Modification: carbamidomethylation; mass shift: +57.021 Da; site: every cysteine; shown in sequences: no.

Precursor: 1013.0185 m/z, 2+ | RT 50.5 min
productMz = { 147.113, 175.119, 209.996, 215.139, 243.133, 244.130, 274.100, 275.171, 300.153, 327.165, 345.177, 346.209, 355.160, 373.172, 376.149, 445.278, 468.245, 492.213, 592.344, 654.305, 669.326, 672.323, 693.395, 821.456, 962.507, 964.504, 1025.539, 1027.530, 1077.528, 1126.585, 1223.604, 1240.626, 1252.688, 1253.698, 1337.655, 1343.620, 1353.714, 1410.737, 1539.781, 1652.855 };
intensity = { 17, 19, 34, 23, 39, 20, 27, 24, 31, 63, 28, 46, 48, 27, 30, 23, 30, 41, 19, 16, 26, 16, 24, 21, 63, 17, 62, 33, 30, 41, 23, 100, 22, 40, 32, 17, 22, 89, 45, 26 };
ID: ESGVLEGINTGFQTFVAGAK, 0.99
Modifications: none; Molecular formula: C90H141N23O30; Share of listed intensity explained: 65%; Bonds covered: 15 of 19; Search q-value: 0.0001; Protein's organism: Toxoplasma gondii; Neutral mass: 2024.022 Da
Fragment annotation: y1 at 147.113, internal LE-CO at 215.139, internal LE at 243.133, internal SGV at 244.130, b3 at 274.100, y3 at 275.171, internal LEG at 300.153, a4 at 345.177, y4 at 346.209, b4-H2O at 355.160, b4 at 373.172, y5 at 445.278, b5-H2O at 468.245, y6 at 592.344, b7-H2O at 654.305, b7 at 672.323, y7 at 693.395, y8 at 821.456, y10 at 1025.539, y11 at 1126.585, y12-NH3 at 1223.604, y12 at 1240.626, y13 at 1353.714, y14 at 1410.737, y15 at 1539.781, y16 at 1652.855

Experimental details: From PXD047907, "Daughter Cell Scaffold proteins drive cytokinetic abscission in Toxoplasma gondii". This sample is of Toxoplasma gondii GT1 origin. The study characterises Daughter Cell Scaffold proteins (DCS1, DCS2, PP2A-B2/DCS3) needed for cytokinetic abscission in Toxoplasma gondii tachyzoites. HA-tagged auxin-degradable strains and the parental Tir1 strain were used in anti-HA co-immunoprecipitations, with input and bound fractions analysed by mass spectrometry to find interacting partners. Sample details: material: tachyzoites. Digest: trypsin. For these measurements the instrument was Q Exactive.